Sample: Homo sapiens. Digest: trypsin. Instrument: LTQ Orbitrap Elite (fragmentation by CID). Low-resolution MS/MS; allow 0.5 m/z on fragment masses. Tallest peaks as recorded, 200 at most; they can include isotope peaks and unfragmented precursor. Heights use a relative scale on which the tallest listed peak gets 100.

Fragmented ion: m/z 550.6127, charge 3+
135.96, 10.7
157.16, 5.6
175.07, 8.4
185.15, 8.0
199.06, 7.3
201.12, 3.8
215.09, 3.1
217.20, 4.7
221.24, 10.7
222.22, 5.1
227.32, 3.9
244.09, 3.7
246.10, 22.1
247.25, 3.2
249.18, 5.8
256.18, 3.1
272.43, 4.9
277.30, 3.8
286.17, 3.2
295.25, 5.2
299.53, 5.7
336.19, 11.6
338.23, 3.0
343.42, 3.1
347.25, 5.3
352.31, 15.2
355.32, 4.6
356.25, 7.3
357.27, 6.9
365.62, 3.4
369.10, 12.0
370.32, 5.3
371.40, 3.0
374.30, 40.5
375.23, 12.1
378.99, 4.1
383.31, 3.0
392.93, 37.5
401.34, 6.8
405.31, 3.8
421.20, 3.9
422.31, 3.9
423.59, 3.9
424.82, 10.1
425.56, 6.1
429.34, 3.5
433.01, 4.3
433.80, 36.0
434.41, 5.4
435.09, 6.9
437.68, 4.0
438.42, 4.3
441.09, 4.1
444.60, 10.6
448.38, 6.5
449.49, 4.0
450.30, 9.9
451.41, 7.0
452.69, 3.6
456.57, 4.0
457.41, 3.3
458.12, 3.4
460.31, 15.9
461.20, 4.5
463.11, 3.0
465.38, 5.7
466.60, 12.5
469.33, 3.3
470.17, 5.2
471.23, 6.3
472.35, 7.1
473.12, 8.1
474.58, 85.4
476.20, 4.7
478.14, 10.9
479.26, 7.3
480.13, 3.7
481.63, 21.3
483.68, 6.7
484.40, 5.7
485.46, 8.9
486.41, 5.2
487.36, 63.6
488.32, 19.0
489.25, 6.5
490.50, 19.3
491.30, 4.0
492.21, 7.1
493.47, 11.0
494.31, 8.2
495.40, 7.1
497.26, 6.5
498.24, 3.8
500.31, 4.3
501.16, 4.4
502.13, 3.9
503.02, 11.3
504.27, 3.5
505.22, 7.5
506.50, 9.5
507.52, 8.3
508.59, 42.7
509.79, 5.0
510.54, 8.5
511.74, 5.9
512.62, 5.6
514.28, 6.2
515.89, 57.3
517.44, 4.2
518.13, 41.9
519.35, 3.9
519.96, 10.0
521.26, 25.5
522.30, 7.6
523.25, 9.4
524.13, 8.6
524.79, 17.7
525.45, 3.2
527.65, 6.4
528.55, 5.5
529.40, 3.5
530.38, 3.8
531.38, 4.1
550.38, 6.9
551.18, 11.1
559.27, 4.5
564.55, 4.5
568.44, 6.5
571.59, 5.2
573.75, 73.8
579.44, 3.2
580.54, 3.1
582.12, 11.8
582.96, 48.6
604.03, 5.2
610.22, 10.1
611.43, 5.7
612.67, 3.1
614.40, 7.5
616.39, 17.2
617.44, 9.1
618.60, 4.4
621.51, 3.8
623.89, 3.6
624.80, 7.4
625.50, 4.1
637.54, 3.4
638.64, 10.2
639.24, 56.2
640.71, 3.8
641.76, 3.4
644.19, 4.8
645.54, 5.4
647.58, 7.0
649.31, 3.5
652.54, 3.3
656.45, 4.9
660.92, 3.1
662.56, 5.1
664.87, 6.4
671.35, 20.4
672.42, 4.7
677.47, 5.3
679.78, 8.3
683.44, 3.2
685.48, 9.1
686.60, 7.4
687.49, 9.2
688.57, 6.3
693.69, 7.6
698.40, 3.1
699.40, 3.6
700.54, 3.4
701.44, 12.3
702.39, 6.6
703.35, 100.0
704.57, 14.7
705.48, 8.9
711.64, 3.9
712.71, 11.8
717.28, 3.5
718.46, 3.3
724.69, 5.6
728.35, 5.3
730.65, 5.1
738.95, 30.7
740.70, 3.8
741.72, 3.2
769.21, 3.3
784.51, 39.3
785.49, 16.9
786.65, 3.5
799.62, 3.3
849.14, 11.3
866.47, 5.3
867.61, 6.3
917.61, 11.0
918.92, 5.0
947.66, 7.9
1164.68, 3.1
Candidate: ARQEE(+57.02)LYSELQAR 0.35; (+57.02)-ARQEELYSELQAR 0.35; ARQE(+57.02)ELYSELQAR 0.20
Source protein: Plectin (PLEC, Q15149)
Protein positions: 3356-3368
Taxon: Homo sapiens
Annotated peaks, assuming the first: {"175.07": "y1", "246.10": "y2", "336.19": "b5 2+", "352.31": "y6 2+", "374.30": "y3", "375.23": "y3 M+1", "392.93": "b6 2+", "433.80": "y7 2+", "474.58": "b7 2+", "487.36": "y4", "488.32": "y4 M+1", "490.50": "y8 2+", "518.13": "b8 2+", "616.39": "y5", "617.44": "y5 M+1", "639.24": "b10 2+", "671.35": "b5", "672.42": "b5 M+1", "784.51": "b6", "785.49": "b6 M+1", "866.47": "y7"}